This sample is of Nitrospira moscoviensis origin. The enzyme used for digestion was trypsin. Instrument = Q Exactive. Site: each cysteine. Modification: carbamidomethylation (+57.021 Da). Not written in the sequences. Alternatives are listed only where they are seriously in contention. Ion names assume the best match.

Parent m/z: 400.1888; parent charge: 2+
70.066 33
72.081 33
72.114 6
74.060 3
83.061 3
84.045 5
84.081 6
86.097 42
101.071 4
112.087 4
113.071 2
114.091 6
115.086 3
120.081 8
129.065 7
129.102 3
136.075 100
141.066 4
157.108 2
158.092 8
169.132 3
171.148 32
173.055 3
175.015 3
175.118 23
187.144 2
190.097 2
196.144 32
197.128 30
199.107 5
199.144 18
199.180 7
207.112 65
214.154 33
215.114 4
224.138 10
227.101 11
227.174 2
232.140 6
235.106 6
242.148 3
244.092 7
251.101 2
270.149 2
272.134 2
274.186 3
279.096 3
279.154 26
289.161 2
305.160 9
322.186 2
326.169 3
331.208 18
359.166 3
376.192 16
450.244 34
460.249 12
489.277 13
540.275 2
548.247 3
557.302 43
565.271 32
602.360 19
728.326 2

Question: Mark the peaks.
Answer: 175.118 y1 | 322.186 y2 | 450.244 y4 | 565.271 y5 | 728.326 y6 | 235.106 b2 | 157.108 y1-H2O | 158.092 y1-NH3 | 305.160 y2-NH3 | 376.192 y3-NH3 | 548.247 y5-NH3 | 207.112 a2 | 244.092 internal-DGA | 112.087 imm R-NH3 | 120.081 imm F | 136.075 imm Y

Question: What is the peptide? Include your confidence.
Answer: AYDGAFR, 0.99

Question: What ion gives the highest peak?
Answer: Ion: imm Y. m/z: 136.075. Corresponds to the immonium ion of tyrosine.

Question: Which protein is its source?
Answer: Diaminopimelate decarboxylase (lysA, A0A0K2G781), residues 43 to 49.

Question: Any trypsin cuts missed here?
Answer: None.